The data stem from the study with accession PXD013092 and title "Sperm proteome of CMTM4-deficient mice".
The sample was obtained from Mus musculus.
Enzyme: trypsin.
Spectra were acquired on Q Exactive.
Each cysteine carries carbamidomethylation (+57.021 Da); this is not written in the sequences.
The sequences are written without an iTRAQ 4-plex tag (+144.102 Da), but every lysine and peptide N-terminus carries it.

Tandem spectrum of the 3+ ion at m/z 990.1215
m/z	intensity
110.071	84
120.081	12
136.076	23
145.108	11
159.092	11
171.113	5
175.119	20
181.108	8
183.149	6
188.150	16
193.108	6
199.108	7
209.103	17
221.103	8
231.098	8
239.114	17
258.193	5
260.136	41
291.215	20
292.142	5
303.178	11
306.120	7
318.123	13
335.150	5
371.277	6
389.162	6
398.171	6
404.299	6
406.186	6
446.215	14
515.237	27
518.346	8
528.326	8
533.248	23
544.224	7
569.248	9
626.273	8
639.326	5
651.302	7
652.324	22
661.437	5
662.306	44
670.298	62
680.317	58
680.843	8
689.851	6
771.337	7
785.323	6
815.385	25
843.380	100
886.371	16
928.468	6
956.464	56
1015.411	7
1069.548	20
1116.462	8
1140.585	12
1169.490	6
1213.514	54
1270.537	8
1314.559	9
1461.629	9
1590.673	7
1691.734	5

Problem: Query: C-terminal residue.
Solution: Arginine (R).

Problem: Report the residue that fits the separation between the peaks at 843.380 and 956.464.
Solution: The spacing of 113.084 matches leucine or isoleucine (L/I), whose residue mass is 113.084.

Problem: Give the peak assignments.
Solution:
175.12  y1
335.15  y2
406.19  y3
569.25  y4
670.30  y5
785.32  y6
886.37  y7
1015.41  y8
1116.46  y9
1213.51  y10
1314.56  y11
1461.63  y12
1590.67  y13
1691.73  y14
260.14  b1
446.22  b2
533.25  b3
680.32  b4
843.38  b5
956.46  b6
1069.55  b7
1140.59  b8
639.33  b9 2+
689.85  b10 2+
318.12  y2-NH3
389.16  y3-NH3
515.24  b3-H2O
662.31  b4-H2O
680.84  b10-H2O 2+
652.32  a4
815.39  a5
928.47  a6
171.11  int TP-CO
181.11  int AH-CO
199.11  int TP
209.10  int AH
221.10  int HT-H2O
231.10  int TE
239.11  int HT
398.17  int SFY
544.22  int PTETD
110.07  immonium H
120.08  immonium F
136.08  immonium Y
159.09  immonium W
145.11  tag ion

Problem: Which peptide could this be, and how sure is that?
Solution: DWSFYILAHTEFTPTETDTYACR
Match confidence: confident, 99%